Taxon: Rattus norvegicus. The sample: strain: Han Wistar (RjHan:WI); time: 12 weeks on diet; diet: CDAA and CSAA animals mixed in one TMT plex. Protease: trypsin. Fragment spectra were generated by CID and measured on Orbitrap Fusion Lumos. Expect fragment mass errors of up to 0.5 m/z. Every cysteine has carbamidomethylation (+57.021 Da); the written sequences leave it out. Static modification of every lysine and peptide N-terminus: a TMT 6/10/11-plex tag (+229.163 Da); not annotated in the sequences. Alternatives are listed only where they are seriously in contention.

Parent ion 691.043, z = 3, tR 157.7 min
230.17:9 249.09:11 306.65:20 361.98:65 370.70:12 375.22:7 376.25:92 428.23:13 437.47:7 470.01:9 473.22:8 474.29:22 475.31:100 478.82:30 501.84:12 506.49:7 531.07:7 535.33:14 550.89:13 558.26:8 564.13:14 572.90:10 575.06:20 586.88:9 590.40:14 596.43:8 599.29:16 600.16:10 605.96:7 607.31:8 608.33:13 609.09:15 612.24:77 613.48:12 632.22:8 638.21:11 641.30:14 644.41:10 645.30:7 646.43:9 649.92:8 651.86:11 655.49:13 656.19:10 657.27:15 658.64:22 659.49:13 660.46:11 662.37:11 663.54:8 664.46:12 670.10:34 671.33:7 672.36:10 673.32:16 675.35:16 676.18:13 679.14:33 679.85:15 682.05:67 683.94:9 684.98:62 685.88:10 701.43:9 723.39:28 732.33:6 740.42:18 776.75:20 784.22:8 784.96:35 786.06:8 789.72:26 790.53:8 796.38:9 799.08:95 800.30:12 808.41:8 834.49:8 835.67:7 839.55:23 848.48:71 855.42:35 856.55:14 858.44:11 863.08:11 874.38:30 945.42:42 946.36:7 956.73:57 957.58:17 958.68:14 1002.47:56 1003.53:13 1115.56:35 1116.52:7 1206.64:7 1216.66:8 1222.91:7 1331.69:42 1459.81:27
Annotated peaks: 376.25 is y1 +K, 475.31 is y2 +V, 612.24 is y3 +H, 306.65 is y3(2+), 740.42 is y4 +Q, 855.42 is y5 +D, 428.23 is y5(2+), 478.82 is y6(2+) +T, 535.33 is y7(2+) +L, 564.13 is y8(2+) +G, 599.29 is y9(2+) +A, 474.29 is b2 +ED, 874.38 is b5 +TLW, 945.42 is b6 +A, 473.22 is b6(2+), 1002.47 is b7 +G, 501.84 is b7(2+), 1115.56 is b8 +L, 1216.66 is b9 +T, 609.09 is b9(2+), 1331.69 is b10 +D, 1459.81 is b11 +Q, 799.08 is b12(2+) +H, 848.48 is b13(2+) +V, 723.39 is y4-NH3, 657.27 is b10-H2O(2+), 839.55 is b13-H2O(2+), 684.98 is precursor-H2O(3+), 856.55 is y5 13C, 946.36 is b6 13C, 1003.53 is b7 13C, 1116.52 is b8 13C
Match: EDTLWAGLTDQHVK
Chance of being right: 0.99
Chemical formula: C87[13C]8H149N21[15N]2O28
Calculated monoisotopic mass: 2070.1151 Da
Explained intensity: 52%
Protein's organism: Rattus norvegicus
Order not shown by the fragments: E1-D2, T3-W5